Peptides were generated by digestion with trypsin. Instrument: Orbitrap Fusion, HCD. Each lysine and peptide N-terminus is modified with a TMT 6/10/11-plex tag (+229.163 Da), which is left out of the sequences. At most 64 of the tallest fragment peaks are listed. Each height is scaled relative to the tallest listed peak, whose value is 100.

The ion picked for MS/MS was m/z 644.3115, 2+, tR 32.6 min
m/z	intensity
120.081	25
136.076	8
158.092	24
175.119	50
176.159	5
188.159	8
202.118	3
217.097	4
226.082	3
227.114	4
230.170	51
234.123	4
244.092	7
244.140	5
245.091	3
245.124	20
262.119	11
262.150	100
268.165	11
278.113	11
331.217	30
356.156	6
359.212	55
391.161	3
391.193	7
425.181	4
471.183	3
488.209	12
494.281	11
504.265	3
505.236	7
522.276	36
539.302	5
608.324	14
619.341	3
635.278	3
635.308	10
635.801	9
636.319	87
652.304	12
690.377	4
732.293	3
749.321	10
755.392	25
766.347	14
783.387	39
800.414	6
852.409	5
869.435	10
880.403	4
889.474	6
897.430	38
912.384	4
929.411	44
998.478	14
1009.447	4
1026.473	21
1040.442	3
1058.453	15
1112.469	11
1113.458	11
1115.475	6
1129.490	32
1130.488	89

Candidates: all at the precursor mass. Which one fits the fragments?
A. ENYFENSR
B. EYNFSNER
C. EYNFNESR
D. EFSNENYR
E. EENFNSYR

EYNFNESR, choice C. Tally of matched b and y ions: 9 for A, 9 for B, 13 for C, 3 for D and 3 for E.

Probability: 99%
Marked peaks: 175.119: y1 | 262.150: y2 | 391.193: y3 | 505.236: y4 | 652.304: y5 | 766.347: y6 | 929.411: y7 | 359.212: b1 | 522.276: b2 | 636.319: b3 | 783.387: b4 | 897.430: b5 | 1026.473: b6 | 158.092: y1-NH3 | 244.140: y2-H2O | 245.124: y2-NH3 | 488.209: y4-NH3 | 635.278: y5-NH3 | 749.321: y6-NH3 | 912.384: y7-NH3 | 504.265: b2-H2O | 880.403: b5-NH3 | 1009.447: b6-NH3 | 331.217: a1 | 494.281: a2 | 608.324: a3 | 755.392: a4 | 869.435: a5 | 998.478: a6 | 635.308: precursor-H2O 2+ | 635.801: precursor-NH3 2+ | 226.082: internal-NE-H2O | 234.123: internal-NF-CO | 244.092: internal-NE | 262.119: internal-NF | 278.113: internal-YN | 391.161: internal-FNE | 425.181: internal-YNF | 120.081: imm. F | 136.076: imm. Y | 230.170: intact tag